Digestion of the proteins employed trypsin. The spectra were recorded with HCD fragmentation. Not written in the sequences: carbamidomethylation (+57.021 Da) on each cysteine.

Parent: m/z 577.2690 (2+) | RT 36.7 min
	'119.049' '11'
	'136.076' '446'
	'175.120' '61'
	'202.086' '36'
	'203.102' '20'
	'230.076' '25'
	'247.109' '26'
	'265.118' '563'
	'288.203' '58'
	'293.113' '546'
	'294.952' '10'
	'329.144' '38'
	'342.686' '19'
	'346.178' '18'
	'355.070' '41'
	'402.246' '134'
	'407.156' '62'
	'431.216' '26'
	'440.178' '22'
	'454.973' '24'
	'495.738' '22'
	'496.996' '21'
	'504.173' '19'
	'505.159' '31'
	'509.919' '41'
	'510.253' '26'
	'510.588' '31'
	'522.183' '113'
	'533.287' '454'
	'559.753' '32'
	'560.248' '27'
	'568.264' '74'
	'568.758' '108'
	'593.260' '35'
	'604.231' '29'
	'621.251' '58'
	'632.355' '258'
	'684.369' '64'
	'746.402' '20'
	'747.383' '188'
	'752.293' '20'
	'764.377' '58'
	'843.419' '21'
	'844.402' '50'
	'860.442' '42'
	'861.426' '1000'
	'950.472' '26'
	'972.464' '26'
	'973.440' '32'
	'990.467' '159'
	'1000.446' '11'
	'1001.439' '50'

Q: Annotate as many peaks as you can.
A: 175.120: y1, 288.203: y2, 402.246: y3, 533.287: y4, 632.355: y5, 747.383: y6, 861.426: y7, 431.216: y7++, 990.467: y8, 495.738: y8++, 293.113: b2, 407.156: b3, 522.183: b4, 621.251: b5, 752.293: b6, 844.402: y7-NH3, 972.464: y8-H2O, 973.440: y8-NH3, 504.173: b4-H2O, 505.159: b4-NH3, 604.231: b5-NH3, 265.118: a2, 593.260: a5, 568.264: parent-H2O++, 568.758: parent-NH3++, 230.076: internal NN(+0.98), 329.144: internal NN(+0.98)V, 136.076: Imm-Y

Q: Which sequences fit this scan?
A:
* YENN(+0.98)VMNIR [0.98]

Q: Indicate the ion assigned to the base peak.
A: Ion y7 is the peak at m/z 861.426: the last 7 residues (NNVMNIR), charge 1+.

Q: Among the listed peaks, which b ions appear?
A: b2, b3, b4, b5 and b6.